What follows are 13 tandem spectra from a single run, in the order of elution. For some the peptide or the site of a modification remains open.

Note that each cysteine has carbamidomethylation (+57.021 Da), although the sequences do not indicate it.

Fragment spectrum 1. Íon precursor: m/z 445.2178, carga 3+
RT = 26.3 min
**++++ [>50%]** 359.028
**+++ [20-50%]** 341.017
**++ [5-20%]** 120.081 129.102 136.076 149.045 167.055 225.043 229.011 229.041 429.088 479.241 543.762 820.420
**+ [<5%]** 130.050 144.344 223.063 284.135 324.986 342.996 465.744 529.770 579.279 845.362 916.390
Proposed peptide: KLSSEQFHEAAS - 0.90
Cleavages seen: 4 of 11
Species: Homo sapiens
Observed mass: 1332.632 Da
Order not shown by the fragments: K1-F7, A11-S12
Matched peaks: b7 820.42 | b8(2+) 479.24 | b9(2+) 543.76 | b10(2+) 579.28 | imm. F 120.08

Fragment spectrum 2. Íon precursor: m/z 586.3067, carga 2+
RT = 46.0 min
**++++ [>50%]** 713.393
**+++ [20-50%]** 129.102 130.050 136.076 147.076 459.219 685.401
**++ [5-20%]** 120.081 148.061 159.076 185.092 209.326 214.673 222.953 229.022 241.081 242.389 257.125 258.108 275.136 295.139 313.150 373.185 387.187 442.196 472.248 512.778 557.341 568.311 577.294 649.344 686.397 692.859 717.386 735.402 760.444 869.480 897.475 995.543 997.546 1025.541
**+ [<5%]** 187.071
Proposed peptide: (+42.01)-SRSVLQPSQQ - 0.99
Cleavages seen: 6 of 9
Species: Homo sapiens
Observed mass: 1170.599 Da
Order not shown by the fragments: R2-S3, L5-Q6, P7-S8
Matched peaks: y1 147.08 | y2 275.14 | y4 459.22 | b1 130.05 | b3 373.19 | b4 472.25 | b6 713.39 | b8 897.48 | b9 1025.54 | y2-18 257.13 | y2-17 258.11 | y4-17 442.20 | y9-18(2+) 512.78 | b5-17 568.31 | a6 685.40 | a8 869.48 | a9 997.55 | precursor-18(2+) 577.29 | internal-PS 185.09 | internal-QPS-18 295.14 | internal-QPS 313.15

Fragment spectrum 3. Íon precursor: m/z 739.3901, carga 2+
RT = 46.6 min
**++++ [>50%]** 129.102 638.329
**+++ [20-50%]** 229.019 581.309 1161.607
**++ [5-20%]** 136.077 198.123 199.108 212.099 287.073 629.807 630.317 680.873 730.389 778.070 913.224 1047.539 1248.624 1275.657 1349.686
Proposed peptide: KTSNIRANFENLA - 0.90
Cleavages seen: 5 of 12
Species: Homo sapiens
Observed mass: 1476.766 Da
Order not shown by the fragments: S3-N4, I5-E10, L12-A13
Matched peaks: y9 1047.54 | y11 1248.62 | y12 1349.69 | b10 1161.61 | b10(2+) 581.31 | b11 1275.66 | b11(2+) 638.33 | b11-17(2+) 629.81 | precursor-18(2+) 730.39

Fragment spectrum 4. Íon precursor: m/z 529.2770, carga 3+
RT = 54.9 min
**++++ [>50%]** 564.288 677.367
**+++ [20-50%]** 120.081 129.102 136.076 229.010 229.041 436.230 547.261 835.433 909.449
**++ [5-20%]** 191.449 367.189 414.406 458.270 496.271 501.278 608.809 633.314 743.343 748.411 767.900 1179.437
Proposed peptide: KFICTTSAIQNRF - 0.90
Cleavages seen: 5 of 12
Species: Homo sapiens
Observed mass: 1584.809 Da
Order not shown by the fragments: K1-T6, N11-F13
Matched peaks: y3 436.23 | y4 564.29 | y5 677.37 | y6 748.41 | y7 835.43 | b8 909.45 | y4-17 547.26 | b6-18(2+) 367.19 | imm. F 120.08

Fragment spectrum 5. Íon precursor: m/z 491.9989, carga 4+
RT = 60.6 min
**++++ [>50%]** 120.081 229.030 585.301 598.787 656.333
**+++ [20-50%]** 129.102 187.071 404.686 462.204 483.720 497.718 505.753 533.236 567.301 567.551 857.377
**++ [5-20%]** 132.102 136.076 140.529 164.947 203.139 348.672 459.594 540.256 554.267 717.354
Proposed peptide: KNVQDAIADAEQRGEHAL - 0.90
Cleavages seen: 6 of 17
Species: Homo sapiens
Observed mass: 1963.966 Da
Order not shown by the fragments: K1-D5, A8-D9, A10-H16
Matched peaks: y1 132.10 | y2 203.14 | y9(2+) 505.75 | y11(2+) 598.79 | b5 585.30 | b6 656.33 | y10-18(2+) 554.27

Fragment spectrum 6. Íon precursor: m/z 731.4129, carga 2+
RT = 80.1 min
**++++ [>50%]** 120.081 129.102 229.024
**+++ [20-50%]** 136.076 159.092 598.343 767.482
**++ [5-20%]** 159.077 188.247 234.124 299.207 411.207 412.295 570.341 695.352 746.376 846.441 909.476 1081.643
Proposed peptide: KGILGNAIKWNFT - 0.90
Cleavages seen: 5 of 12
Species: Homo sapiens
Observed mass: 1460.811 Da
Order not shown by the fragments: K1-I3, G5-I8, K9-W10, F12-T13
Matched peaks: y5 695.35 | b3 299.21 | b4 412.30 | b8 767.48 | b10 1081.64 | b11(2+) 598.34 | imm. F 120.08 | imm. W 159.09

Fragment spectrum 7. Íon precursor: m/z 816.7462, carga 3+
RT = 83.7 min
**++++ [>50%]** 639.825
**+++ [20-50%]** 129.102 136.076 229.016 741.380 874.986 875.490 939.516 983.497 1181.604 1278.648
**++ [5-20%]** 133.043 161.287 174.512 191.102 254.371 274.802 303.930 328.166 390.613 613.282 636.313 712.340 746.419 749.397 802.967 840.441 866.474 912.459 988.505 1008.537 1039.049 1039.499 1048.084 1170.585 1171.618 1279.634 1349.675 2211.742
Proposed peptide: KVPADTEVVCAPPTAYIDFARQ - 0.90
Cleavages seen: 10 of 21
Species: Homo sapiens
Observed mass: 2447.217 Da
Order not shown by the fragments: K1-E7, P13-T14, D18-Q22
Matched peaks: y5 636.31 | y6 749.40 | y7 912.46 | y8 983.50 | y10 1181.60 | y11 1278.65 | y11(2+) 639.83 | y12 1349.68 | b7 741.38 | b8 840.44 | b9 939.52 | b11 1170.59 | internal-PADTEV 613.28 | imm. C(cam) 133.04 | imm. Y 136.08

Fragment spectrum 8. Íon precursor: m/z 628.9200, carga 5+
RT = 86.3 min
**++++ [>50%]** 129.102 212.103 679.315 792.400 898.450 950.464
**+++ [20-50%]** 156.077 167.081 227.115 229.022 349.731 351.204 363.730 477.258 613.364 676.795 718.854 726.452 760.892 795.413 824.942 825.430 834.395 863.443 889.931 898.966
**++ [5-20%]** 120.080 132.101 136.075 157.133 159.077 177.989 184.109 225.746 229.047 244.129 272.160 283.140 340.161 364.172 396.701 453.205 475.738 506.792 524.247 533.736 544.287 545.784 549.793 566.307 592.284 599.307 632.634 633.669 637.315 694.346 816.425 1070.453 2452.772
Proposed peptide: KKVADALTNAVAHVDDM(+15.99)PNALSALSDLHAH - 0.99
Cleavages seen: 15 of 29
Species: Homo sapiens
Observed mass: 3139.564 Da
Order not shown by the fragments: V3-A6, T8-A10, V11-D16, P18-L21
Matched peaks: y1 156.08 | y2 227.12 | y3 364.17 | y4 477.26 | y5 592.28 | y6 679.32 | y6(2+) 340.16 | y7 792.40 | y7(2+) 396.70 | y8 863.44 | y9 950.46 | y9(2+) 475.74 | b2(2+) 129.10 | b6 613.36 | b7 726.45 | b7(2+) 363.73 | b10(2+) 506.79 | b16(2+) 824.94 | b17(2+) 898.45 | b17(3+) 599.31 | b16-17(2+) 816.43 | b17-17(2+) 889.93 | internal-SA 159.08 | internal-PN-28 184.11 | internal-PN 212.10 | internal-ALS 272.16 | internal-PNA 283.14 | internal-SDLH 453.21

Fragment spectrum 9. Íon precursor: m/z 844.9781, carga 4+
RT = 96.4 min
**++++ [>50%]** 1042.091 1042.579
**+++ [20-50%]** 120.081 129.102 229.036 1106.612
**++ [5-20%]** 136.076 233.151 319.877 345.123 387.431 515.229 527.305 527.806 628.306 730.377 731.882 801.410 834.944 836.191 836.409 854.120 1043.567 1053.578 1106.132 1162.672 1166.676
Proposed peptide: KLKPEDITQIQPQQLVLRLRSGEPQTFTL - 0.60
Observed mass: 3375.883 Da
Matched peaks: y2 233.15 | y18(2+) 1042.09 | y19(2+) 1106.13 | y20(2+) 1162.67 | b9 1053.58 | b9(2+) 527.31 | b10 1166.68 | imm. F 120.08 | b9(2+) 13C 527.81

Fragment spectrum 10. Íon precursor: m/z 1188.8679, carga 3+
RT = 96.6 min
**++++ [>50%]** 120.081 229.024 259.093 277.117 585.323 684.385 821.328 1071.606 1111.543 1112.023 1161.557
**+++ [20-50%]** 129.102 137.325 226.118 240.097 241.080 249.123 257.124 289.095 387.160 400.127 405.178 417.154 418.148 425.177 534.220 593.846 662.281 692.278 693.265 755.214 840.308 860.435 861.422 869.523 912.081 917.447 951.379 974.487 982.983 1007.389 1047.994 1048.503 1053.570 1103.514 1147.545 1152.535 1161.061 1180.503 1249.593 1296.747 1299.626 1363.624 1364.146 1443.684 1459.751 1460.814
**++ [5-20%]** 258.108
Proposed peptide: KVLEDVGKTTPQYMENMEQVFEQCQQFEE - 0.90
Cleavages seen: 11 of 28
Species: Homo sapiens
Observed mass: 3563.582 Da
Order not shown by the fragments: K1-D5, G7-K8, P11-Y13, M14-E15, E18-Q19, F21-Q23, C24-E29
Matched peaks: y6 840.31 | b5 585.32 | b6 684.39 | b8 869.52 | b10 1071.61 | b13 1459.75 | b15(2+) 860.44 | b16(2+) 917.45 | b17(2+) 982.98 | b19(2+) 1111.54 | b20(2+) 1161.06 | y2-18 259.09 | y4-18 534.22 | y5-18 662.28 | b20-17(2+) 1152.54 | internal-FEQ 405.18 | internal-QCQ 417.15 | imm. F 120.08

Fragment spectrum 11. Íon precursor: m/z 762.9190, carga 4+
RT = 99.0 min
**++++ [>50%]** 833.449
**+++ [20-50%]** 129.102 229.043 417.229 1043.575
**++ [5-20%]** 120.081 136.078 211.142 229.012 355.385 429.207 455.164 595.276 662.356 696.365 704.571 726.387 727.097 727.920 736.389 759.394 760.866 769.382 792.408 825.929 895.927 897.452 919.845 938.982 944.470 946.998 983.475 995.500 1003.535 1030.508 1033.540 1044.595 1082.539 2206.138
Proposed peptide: KANDPSLQEVNLNNIKNIPIPTLREFA - 0.90
Cleavages seen: 10 of 26
Species: Homo sapiens
Observed mass: 3047.647 Da
Order not shown by the fragments: K1-D4, P5-L7, Q8-E9, N11-N14, K16-N17, P19-I20, T22-A27
Matched peaks: y6 736.39 | y7 833.45 | y7(2+) 417.23 | y9 1043.58 | b4 429.21 | b7 726.39 | b9 983.48 | b10 1082.54 | b14(2+) 769.38 | b15(2+) 825.93 | b17(2+) 947.00 | b18(2+) 1003.54 | b6-18 595.28 | b14-17(2+) 760.87 | internal-IP 211.14 | imm. F 120.08

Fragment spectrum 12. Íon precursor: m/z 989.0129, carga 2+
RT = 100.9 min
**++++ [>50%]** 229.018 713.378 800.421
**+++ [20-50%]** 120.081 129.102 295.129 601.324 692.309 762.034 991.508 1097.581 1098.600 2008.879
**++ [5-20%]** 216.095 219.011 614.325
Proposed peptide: KLDADAVSPTVSQLSAVFE - 0.90
Cleavages seen: 5 of 18
Species: Homo sapiens
Observed mass: 1976.011 Da
Order not shown by the fragments: K1-A6, P9-V11, S12-V17, F18-E19
Matched peaks: y2 295.13 | b6 614.33 | b7 713.38 | b8 800.42 | b11 1097.58 | imm. F 120.08

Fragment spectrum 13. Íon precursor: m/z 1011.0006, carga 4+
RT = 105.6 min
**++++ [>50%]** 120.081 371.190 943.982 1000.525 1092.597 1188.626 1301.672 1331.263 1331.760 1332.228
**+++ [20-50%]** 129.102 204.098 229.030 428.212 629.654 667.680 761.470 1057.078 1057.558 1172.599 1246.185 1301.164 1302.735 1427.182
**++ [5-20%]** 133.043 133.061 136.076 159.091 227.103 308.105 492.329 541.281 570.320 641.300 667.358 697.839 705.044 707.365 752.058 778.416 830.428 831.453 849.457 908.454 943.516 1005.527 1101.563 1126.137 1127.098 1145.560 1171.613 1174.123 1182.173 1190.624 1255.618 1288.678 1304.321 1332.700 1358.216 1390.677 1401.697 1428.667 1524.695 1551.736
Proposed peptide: KEAPDGCPDHVLRALGVALLACFCSDPELAAHPQVLN - 0.90
Cleavages seen: 13 of 36
Species: Homo sapiens
Observed mass: 4039.973 Da
Order not shown by the fragments: K1-L15, G16-V17, F23-C24, S25-D26, P27-L29, A31-H32, P33-L36
Matched peaks: y1 133.06 | y5 570.32 | y7 778.42 | y8 849.46 | y11 1188.63 | y13 1390.68 | b15(2+) 830.43 | b17(2+) 908.45 | b18(2+) 943.98 | b18(3+) 629.65 | b19(2+) 1000.53 | b19(3+) 667.36 | b20(2+) 1057.08 | b20(3+) 705.04 | b21(2+) 1092.60 | b22(2+) 1172.60 | b26(2+) 1427.18 | y11-17 1171.61 | imm. F 120.08 | imm. C(cam) 133.04

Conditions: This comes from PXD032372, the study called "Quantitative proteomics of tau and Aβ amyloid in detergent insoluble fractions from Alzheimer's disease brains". Origin (species): Homo sapiens. The sample: material: frontal cortex; clinical group: Alzheimer's disease. Enzymatic digestion was performed using Lys-N. MS2 spectra: HCD, acquired on Orbitrap Eclipse.